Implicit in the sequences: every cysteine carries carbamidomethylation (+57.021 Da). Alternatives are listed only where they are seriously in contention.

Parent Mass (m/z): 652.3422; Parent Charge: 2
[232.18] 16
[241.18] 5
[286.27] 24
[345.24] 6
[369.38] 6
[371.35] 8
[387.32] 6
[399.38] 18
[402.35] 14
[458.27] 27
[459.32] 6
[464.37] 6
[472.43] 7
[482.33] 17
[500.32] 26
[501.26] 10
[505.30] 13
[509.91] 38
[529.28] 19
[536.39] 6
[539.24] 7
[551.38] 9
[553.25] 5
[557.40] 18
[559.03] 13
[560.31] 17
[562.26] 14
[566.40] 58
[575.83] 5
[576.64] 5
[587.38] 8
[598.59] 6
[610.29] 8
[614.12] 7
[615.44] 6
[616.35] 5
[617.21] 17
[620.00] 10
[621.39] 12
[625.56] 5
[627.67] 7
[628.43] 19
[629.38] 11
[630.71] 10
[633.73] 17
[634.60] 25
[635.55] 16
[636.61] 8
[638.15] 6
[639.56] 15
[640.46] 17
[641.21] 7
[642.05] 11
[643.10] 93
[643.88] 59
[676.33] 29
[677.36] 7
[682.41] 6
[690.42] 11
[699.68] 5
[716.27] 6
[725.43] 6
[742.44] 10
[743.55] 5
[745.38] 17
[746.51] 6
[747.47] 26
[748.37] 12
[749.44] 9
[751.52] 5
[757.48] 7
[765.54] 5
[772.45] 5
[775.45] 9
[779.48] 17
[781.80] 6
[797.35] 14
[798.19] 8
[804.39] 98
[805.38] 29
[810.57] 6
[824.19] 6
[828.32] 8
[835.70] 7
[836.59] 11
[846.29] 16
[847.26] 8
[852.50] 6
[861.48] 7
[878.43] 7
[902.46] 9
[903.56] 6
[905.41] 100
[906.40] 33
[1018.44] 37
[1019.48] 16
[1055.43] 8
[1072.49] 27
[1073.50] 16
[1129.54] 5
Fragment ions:
- y9, 905.41
- y8, 804.39
- prec-H2O++, 643.10
- y11++, 566.40
- y10++, 509.91
- y10, 1018.44
- y9 iso1, 906.40
- y8 iso1, 805.38
- y6, 676.33
- b11, 1072.49
- y7, 747.47
- b5, 500.32
- b3, 286.27
- b7, 628.43
- b6, 557.40
- b4, 399.38
- b5-H2O, 482.33
- y2, 232.18
- b11 iso1, 1073.50
- y10 iso1, 1019.48
- y5, 562.26
- y4, 402.35
- y7 iso1, 748.37
- b8, 742.44
- b5 iso1, 501.26
- b9, 902.46
- b7-H2O, 610.29
- a4, 371.35
- a5, 472.43
- b6-H2O, 539.24
- y6 iso1, 677.36
- b8-NH3, 725.43
- y3, 345.24
- b9 iso1, 903.56
- b12, 1129.54
- b8 iso1, 743.55
Proposed sequence: TAIITGANCGIGR
Estimated probability: 0.99
Lower-ranked matches: n/a
Share of listed intensity explained: 57%
Cleavages seen: 11 of 12
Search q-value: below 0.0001

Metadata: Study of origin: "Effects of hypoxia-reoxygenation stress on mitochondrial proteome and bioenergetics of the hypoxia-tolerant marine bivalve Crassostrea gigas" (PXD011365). The sample was sourced from Magallana gigas. Sample conditions: material: gill mitochondria; extract: phosphoprotein-enriched mitochondrial proteins. The digesting enzyme was trypsin. Acquired with CID fragmentation. Fragment masses are of low resolution, good to about 0.5 m/z.